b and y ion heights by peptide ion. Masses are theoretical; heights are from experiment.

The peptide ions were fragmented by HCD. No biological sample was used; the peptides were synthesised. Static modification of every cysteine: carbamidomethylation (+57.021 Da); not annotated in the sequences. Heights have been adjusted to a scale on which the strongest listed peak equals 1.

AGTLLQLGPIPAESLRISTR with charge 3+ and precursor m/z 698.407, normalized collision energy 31
-----
698.899: 1.00 = y13 2+
755.441: 0.45 = y14 2+
819.470: 0.41 = y15 2+
670.388: 0.26 = y12 2+
876.012: 0.21 = y16 2+
565.320: 0.10 = y10 2+
343.198: 0.07 = b4
230.114: 0.06 = b3
456.282: 0.05 = b5
584.340: 0.04 = b6
697.424: 0.03 = b7
175.119: 0.02 = y1
932.554: 0.02 = y17 2+
754.446: 0.01 = b8
416.754: 0.01 = y7 2+
129.066: 0.01 = b2
-----

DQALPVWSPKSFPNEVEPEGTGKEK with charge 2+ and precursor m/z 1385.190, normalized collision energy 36
-----
315.130: 1.00 = b3
845.436: 0.48 = y8
244.093: 0.44 = b2
1171.587: 0.22 = y21 2+
428.214: 0.20 = b4
619.341: 0.16 = y6
461.272: 0.11 = y4
1073.526: 0.09 = y19 2+
1073.547: 0.09 = y10
974.479: 0.09 = y9
936.971: 0.07 = y17 2+
897.446: 0.06 = b8
1413.686: 0.06 = y13
525.267: 0.06 = b5
810.414: 0.05 = b7
624.335: 0.05 = b6
562.320: 0.04 = y5
404.250: 0.03 = y3
980.487: 0.03 = y18 2+
898.454: 0.02 = b16 2+
1228.129: 0.02 = y22 2+
748.384: 0.02 = y7
1327.677: 0.02 = y24 2+
1209.626: 0.02 = b11
1356.695: 0.02 = b12
276.155: 0.01 = y2
1202.590: 0.01 = y11
1263.647: 0.01 = y23 2+
1560.754: 0.01 = y14
1312.137: 0.01 = b24 2+
888.444: 0.01 = y16 2+
1316.633: 0.01 = y12
824.397: 0.01 = y15 2+
-----

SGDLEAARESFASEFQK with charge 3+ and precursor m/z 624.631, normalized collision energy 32
-----
750.360: 1.00 = y13 2+
260.088: 0.94 = b3
685.839: 0.76 = y12 2+
806.902: 0.47 = y14 2+
864.415: 0.43 = y15 2+
145.061: 0.31 = b2
650.320: 0.25 = y11 2+
709.352: 0.21 = y6
892.926: 0.21 = y16 2+
638.314: 0.20 = y5
147.113: 0.20 = y1
422.240: 0.19 = y3
856.420: 0.12 = y7
275.171: 0.09 = y2
373.172: 0.05 = b4
614.801: 0.04 = y10 2+
1016.464: 0.04 = b10
551.282: 0.03 = y4
-----

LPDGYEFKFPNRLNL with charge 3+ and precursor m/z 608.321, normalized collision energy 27
-----
726.426: 1.00 = y6
806.910: 0.99 = y13 2+
855.436: 0.87 = y14 2+
873.494: 0.37 = y7
749.396: 0.30 = y12 2+
363.716: 0.28 = y6 2+
437.251: 0.19 = y7 2+
211.144: 0.18 = b2
574.832: 0.17 = y9 2+
132.102: 0.15 = y1
549.269: 0.09 = b9 2+
326.171: 0.09 = b3
822.367: 0.09 = b7
846.431: 0.08 = b14 2+
950.462: 0.08 = b8
675.298: 0.07 = b6
639.354: 0.06 = y10 2+
629.373: 0.06 = y5
1001.589: 0.06 = y8
720.885: 0.05 = y11 2+
501.298: 0.04 = y8 2+
732.867: 0.03 = b12 2+
1148.657: 0.03 = y9
246.145: 0.02 = y2
515.330: 0.02 = y4
1097.530: 0.01 = b9
359.229: 0.01 = y3
-----

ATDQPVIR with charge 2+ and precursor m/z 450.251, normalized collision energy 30
-----
484.324: 1.00 = y4
727.410: 0.40 = y6
612.383: 0.27 = y5
173.092: 0.24 = b2
175.119: 0.18 = y1
288.203: 0.05 = y2
828.457: 0.05 = y7
387.271: 0.04 = y3
288.119: 0.03 = b3
242.666: 0.03 = y4 2+
416.178: 0.03 = b4
-----

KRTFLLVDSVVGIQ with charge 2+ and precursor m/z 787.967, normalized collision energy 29
-----
147.076: 1.00 = y1
658.390: 0.62 = b12 2+
714.932: 0.61 = b13 2+
629.880: 0.29 = b11 2+
1258.752: 0.28 = b11
260.160: 0.28 = y2
580.345: 0.27 = b10 2+
416.250: 0.24 = y4
1159.683: 0.24 = b10
858.556: 0.19 = b7
317.182: 0.18 = y3
1315.773: 0.18 = b12
973.583: 0.16 = b8
530.811: 0.13 = b9 2+
759.488: 0.13 = b6
1428.857: 0.09 = b13
646.404: 0.07 = b5
1060.615: 0.05 = b9
602.351: 0.05 = y6
487.295: 0.03 = b8 2+
1042.614: 0.03 = y10
515.319: 0.03 = y5
429.782: 0.02 = b7 2+
717.378: 0.02 = y7
285.203: 0.02 = b2
533.319: 0.02 = b4
-----

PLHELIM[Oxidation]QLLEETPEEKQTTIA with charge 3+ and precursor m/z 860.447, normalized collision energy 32
-----
489.758: 1.00 = b8 2+
546.299: 0.71 = b9 2+
978.508: 0.57 = b8
1016.526: 0.52 = y9
1091.592: 0.50 = b9
703.414: 0.42 = b6
590.330: 0.36 = b5
850.449: 0.33 = b7
203.139: 0.25 = y2
1204.676: 0.22 = b10
667.363: 0.20 = b11 2+
508.767: 0.19 = y9 2+
425.728: 0.18 = b7 2+
602.842: 0.16 = b10 2+
477.246: 0.16 = b4
1333.718: 0.15 = b11
731.884: 0.14 = b12 2+
782.408: 0.10 = b13 2+
1117.573: 0.10 = y10
1462.761: 0.08 = b12
211.144: 0.08 = b2
348.203: 0.07 = b3
661.388: 0.07 = y6
1563.809: 0.07 = b13
790.430: 0.06 = y7
1088.054: 0.03 = b18 2+
1246.616: 0.03 = y11
919.473: 0.03 = y8
1375.659: 0.03 = y12
460.240: 0.02 = y8 2+
-----

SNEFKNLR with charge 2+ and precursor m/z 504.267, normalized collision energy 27
-----
677.409: 1.00 = y5
530.341: 0.66 = y4
402.246: 0.60 = y3
202.082: 0.60 = b2
806.452: 0.57 = y6
331.125: 0.51 = b3
460.751: 0.38 = y7 2+
403.730: 0.23 = y6 2+
175.119: 0.21 = y1
288.203: 0.13 = y2
339.208: 0.11 = y5 2+
478.193: 0.06 = b4
720.331: 0.05 = b6
833.415: 0.05 = b7
-----

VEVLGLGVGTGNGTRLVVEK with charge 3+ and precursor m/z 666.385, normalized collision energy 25
-----
778.941: 1.00 = y16 2+
835.483: 0.60 = y17 2+
693.889: 0.60 = y14 2+
229.118: 0.53 = b2
885.018: 0.52 = y18 2+
328.187: 0.34 = b3
615.844: 0.20 = y12 2+
750.431: 0.18 = y15 2+
665.378: 0.10 = y13 2+
949.539: 0.09 = y19 2+
441.271: 0.07 = b4
611.376: 0.06 = b6
498.292: 0.05 = b5
587.333: 0.03 = y11 2+
767.466: 0.02 = b8
668.398: 0.02 = b7
375.224: 0.02 = y3
276.155: 0.02 = y2
147.113: 0.02 = y1
536.809: 0.02 = y10 2+
1230.680: 0.01 = y12
705.889: 0.01 = b15 2+
762.431: 0.01 = b16 2+
1072.611: 0.01 = y10
1410.770: 0.01 = b15
474.292: 0.01 = y4
1173.659: 0.01 = y11
925.535: 0.01 = b10
508.298: 0.01 = y9 2+
-----

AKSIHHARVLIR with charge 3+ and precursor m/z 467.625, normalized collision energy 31
-----
601.367: 1.00 = y10 2+
501.309: 0.15 = y8 2+
557.851: 0.14 = y9 2+
674.373: 0.10 = b6
175.119: 0.07 = y1
200.139: 0.06 = b2
432.780: 0.05 = y7 2+
665.415: 0.03 = y11 2+
364.250: 0.01 = y6 2+
-----

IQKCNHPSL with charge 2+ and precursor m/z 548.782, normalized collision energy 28
-----
855.414: 1.00 = y7
316.187: 0.50 = y3
492.240: 0.46 = y8 2+
781.377: 0.46 = b6
242.150: 0.40 = b2
483.235: 0.27 = b8 2+
727.319: 0.23 = y6
428.211: 0.17 = y7 2+
983.473: 0.10 = y8
453.246: 0.07 = y4
-----